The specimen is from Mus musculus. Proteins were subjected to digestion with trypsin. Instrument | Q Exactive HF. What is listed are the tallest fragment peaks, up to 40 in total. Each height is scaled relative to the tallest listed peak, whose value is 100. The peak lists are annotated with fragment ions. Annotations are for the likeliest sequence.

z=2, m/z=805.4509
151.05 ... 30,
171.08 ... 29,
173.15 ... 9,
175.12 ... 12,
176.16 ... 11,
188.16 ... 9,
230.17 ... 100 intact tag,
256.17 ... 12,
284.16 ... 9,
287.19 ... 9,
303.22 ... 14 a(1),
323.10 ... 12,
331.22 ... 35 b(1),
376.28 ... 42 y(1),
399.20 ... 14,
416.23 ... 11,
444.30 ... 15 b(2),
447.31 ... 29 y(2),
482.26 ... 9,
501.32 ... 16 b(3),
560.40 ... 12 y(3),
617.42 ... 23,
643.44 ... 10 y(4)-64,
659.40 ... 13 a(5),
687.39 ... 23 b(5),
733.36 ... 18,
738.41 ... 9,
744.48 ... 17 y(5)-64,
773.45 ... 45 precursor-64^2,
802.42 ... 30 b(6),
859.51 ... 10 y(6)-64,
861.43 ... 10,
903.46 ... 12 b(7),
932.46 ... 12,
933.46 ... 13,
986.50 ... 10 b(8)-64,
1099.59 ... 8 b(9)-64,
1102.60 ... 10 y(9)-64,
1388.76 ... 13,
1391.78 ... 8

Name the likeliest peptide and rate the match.
(tmt)-TLGADDTM(ox)LAK(tmt)
Posterior probability: 99%

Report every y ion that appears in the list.
y1, y2 and y3.

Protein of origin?
Phosphorylase b kinase regulatory subunit alpha, skeletal muscle isoform (Phka1, P18826), residues 1186 to 1196.